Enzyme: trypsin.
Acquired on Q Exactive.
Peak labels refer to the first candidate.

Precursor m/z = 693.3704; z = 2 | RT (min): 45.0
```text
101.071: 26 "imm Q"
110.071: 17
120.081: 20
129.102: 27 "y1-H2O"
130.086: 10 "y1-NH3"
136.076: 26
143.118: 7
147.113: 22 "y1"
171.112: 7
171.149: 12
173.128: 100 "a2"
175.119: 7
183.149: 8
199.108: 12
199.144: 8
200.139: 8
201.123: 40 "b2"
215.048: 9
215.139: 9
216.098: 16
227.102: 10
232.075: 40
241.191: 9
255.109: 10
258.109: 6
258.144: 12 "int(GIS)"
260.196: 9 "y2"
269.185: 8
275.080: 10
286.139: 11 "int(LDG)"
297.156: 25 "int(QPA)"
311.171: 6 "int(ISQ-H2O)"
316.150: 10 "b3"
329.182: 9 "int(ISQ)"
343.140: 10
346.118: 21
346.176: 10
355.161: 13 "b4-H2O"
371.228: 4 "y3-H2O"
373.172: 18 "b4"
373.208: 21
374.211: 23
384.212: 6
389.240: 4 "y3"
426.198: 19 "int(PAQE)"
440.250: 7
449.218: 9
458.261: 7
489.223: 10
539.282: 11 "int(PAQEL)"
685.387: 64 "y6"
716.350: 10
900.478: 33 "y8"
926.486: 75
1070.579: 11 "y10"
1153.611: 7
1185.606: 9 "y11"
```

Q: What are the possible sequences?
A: SLDGISQPAQELK
Probability correct: 99%

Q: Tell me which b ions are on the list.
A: b2, b3 and b4.

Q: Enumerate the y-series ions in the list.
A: y1, y2, y3, y6, y8, y10 and y11.

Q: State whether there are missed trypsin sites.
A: No site was missed.

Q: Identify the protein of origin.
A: Collagen alpha-3(VI) chain (COL6A3, A0A5F5PTP6), residues 667 to 679.